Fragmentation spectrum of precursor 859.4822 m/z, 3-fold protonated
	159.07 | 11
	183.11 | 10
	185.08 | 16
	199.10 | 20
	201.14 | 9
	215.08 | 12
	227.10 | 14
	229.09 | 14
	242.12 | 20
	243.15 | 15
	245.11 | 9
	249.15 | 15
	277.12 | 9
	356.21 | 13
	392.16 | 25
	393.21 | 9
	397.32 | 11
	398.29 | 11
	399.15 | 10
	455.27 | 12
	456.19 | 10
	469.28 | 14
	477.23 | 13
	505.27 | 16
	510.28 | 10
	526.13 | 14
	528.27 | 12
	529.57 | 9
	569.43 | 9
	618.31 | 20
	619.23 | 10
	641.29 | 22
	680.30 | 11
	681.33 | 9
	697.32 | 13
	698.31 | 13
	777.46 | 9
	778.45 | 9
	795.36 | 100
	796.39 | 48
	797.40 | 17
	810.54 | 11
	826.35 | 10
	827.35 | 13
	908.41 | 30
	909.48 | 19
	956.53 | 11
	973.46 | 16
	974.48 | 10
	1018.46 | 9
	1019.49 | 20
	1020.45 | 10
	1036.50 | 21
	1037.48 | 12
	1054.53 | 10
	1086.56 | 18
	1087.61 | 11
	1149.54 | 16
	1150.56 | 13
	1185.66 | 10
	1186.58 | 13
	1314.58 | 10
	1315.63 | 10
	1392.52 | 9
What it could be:
1. LYDIILQNLVELLQLPGLEEDK(+8) | 99%
Monoisotopic mass: 2575.4240 Da; Precursor error: +0.3 ppm; Intensity explained: 55%; Measured neutral mass: 2575.425 Da; Residues whose order the peaks leave open: L1-Y2, L6-N8, E11-L12, E20-K22
Marked peaks: y3 = 399.15; y4 = 528.27; y5 = 641.29; y6 = 698.31; y7 = 795.36; y8 = 908.41; y9 = 1036.50; y10 = 1149.54; b2 = 277.12; b3 = 392.16; b4 = 505.27; b5 = 618.31; b8 = 973.46; b9 = 1086.56; b10 = 1185.66; y6-H2O = 680.30; y9-H2O = 1018.46; y9-NH3 = 1019.49; a2 = 249.15; a4 = 477.23; b3 M+1 = 393.21; b5 M+1 = 619.23; y7 M+1 = 796.39; y8 M+1 = 909.48; b8 M+1 = 974.48; y9-NH3 M+1 = 1020.45; y9 M+1 = 1037.48; b9 M+1 = 1087.61

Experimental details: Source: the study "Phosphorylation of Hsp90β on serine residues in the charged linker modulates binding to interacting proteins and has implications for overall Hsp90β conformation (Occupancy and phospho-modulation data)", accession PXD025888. The sample was taken from Homo sapiens. Data acquired on Orbitrap Fusion. Fragments were measured at unit resolution, so match them within 0.5 m/z.